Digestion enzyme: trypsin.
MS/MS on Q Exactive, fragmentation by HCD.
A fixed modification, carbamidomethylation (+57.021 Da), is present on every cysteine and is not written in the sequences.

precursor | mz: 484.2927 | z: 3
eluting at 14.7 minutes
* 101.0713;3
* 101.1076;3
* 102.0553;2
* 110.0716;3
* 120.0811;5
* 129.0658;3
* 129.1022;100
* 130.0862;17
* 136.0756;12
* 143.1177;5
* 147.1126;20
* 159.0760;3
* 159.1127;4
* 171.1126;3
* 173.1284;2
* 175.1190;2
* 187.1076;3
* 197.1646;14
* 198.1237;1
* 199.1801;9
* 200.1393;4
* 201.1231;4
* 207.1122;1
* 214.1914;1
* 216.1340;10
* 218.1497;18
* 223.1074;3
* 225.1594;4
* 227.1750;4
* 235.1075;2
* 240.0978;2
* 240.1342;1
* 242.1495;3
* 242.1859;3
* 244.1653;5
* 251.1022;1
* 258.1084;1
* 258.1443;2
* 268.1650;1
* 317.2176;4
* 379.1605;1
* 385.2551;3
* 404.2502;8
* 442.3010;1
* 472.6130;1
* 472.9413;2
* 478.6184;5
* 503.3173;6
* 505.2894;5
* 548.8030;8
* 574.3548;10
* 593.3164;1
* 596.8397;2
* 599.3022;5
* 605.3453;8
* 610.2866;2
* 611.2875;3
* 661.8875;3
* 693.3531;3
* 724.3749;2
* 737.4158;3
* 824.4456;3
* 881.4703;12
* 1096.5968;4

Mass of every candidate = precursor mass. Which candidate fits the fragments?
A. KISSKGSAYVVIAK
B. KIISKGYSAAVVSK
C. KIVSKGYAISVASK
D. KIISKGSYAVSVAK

KIISKGSYAVSVAK, candidate D.

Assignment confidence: very strong
Peak identities: 147.1126 [y1]; 218.1497 [y2]; 317.2176 [y3]; 159.1127 [y3^2]; 404.2502 [y4]; 503.3173 [y5]; 574.3548 [y6]; 737.4158 [y7]; 824.4456 [y8]; 881.4703 [y9]; 505.2894 [y10^2]; 1096.5968 [y11]; 548.8030 [y11^2]; 605.3453 [y12^2]; 661.8875 [y13^2]; 242.1859 [b2]; 442.3010 [b4]; 129.1022 [y1-18]; 130.0862 [y1-17]; 200.1393 [y2-18]; 201.1231 [y2-17]; 225.1594 [b2-17]; 101.1076 [a1]; 214.1914 [a2]; 478.6184 [precursor-17^3]; 143.1177 [int AV-28]; 171.1126 [int AV]; 187.1076 [int VS]; 198.1237 [int SK-18]; 199.1801 [int II-28]; 207.1122 [int YA-28]; 216.1340 [int SK]; 223.1074 [int SY-28]; 227.1750 [int II]; 235.1075 [int YA]; 240.1342 [int AVS-18]; 251.1022 [int SY]; 258.1443 [int AVS]; 379.1605 [int GSYA]; 136.0756 [Imm-Y]